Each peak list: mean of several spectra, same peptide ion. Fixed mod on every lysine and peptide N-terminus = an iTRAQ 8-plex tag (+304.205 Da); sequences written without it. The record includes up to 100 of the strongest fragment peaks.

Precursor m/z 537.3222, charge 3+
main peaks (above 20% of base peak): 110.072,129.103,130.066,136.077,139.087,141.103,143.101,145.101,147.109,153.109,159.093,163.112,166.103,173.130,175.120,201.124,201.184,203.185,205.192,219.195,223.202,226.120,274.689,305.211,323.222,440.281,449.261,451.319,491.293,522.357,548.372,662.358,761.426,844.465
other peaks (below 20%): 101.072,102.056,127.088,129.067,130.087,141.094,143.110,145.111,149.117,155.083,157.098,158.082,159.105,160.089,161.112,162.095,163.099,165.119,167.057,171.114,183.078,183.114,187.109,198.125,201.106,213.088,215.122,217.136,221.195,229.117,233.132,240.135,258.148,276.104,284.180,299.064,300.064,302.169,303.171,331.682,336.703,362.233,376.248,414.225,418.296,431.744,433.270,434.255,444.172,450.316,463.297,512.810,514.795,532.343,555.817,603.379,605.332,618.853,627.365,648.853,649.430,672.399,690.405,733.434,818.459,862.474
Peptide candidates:
1. WNGVTVTPK (confidence 0.99)
Modifications: only the fixed ones
Molecular formula: C60[13C]14H120N18[15N]2O19
Matched intensity: 25%
Cleavages seen: 7 of 8
Source protein: Protein YgiW (ygiW, P0ADU5)
Order not fixed by the main ion series: V6-T7
Identified fragments: 548.37 (y2+); 451.32 (y1+); 662.36 (b3+); 274.69 (y2++); 305.21 (cleaved tag); 844.47 (b5-H2O+); 491.29 (b1+); 159.09 (W immonium); 761.43 (b4+); 605.33 (b2+); 862.47 (b5+); 733.43 (a4+); 240.14 (GVT-H2O internal); 463.30 (a1+); 302.17 (TVT internal); 258.15 (GVT internal)

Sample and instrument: The sample was prepared from Escherichia coli. The fragments were produced by HCD.